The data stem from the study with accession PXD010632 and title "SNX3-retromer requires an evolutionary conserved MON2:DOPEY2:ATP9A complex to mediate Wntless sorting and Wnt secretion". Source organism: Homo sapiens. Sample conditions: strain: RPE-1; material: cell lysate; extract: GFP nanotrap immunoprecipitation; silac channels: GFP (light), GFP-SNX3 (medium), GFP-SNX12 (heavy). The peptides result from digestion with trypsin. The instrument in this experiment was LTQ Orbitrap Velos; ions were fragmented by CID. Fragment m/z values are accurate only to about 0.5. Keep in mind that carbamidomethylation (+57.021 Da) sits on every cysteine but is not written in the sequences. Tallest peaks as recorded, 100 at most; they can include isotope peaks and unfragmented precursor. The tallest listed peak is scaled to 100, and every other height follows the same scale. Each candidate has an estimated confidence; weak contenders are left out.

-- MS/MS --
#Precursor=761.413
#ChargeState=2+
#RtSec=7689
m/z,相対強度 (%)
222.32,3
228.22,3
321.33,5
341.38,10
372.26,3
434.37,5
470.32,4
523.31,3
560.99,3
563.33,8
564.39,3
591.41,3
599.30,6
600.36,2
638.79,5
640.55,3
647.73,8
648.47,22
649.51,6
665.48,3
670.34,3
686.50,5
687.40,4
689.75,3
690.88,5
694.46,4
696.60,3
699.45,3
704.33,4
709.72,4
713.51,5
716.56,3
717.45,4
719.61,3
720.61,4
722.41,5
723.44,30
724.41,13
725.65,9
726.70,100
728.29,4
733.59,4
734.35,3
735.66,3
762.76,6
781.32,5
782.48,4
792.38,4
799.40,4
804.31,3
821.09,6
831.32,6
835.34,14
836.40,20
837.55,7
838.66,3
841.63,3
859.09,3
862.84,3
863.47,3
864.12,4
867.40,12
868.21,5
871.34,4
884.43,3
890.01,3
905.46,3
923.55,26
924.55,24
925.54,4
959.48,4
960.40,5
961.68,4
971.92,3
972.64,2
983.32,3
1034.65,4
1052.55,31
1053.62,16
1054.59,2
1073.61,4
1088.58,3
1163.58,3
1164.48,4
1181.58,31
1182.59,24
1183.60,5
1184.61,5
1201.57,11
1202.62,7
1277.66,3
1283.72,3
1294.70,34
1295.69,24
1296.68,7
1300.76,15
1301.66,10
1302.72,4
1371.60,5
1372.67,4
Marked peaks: y2 = 222.32 | b2 = 228.22 | y3 = 321.33 | b3 = 341.38 | y4 = 434.37 | b4 = 470.32 | y5 = 563.33 | y5 M+1 = 564.39 | b5 = 599.30 | b5 M+1 = 600.36 | y11²⁺ = 647.73 | y6 = 723.44 | y6 M+1 = 724.41 | b7-H2O = 781.32 | b7 = 799.40 | y7 = 836.40 | y7 M+1 = 837.55 | y8-H2O = 905.46 | y8 = 923.55 | b8 = 959.48 | y9-H2O = 1034.65 | y9 = 1052.55 | y9 M+1 = 1053.62 | b9 = 1088.58 | y10-H2O = 1163.58 | y10 = 1181.58 | y10 M+1 = 1182.59 | b10 = 1201.57 | b10 M+1 = 1202.62 | y11-NH3 = 1277.66 | y11 = 1294.70 | y11 M+1 = 1295.69 | b11 = 1300.76 | b11 M+1 = 1301.66 | b12 = 1371.60 | b12 M+1 = 1372.67
Ranked matches:
1. NILEESLCELVAK(+4) - 0.99
Mods: a SILAC label on K13; Chemical formula: C65H108[2H]4N16O23S; Calculated mass: 1520.8058 Da; Cleavages seen: 11 of 12; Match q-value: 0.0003; Protein's organism: Homo sapiens; Residues the ladder does not order: N1-I2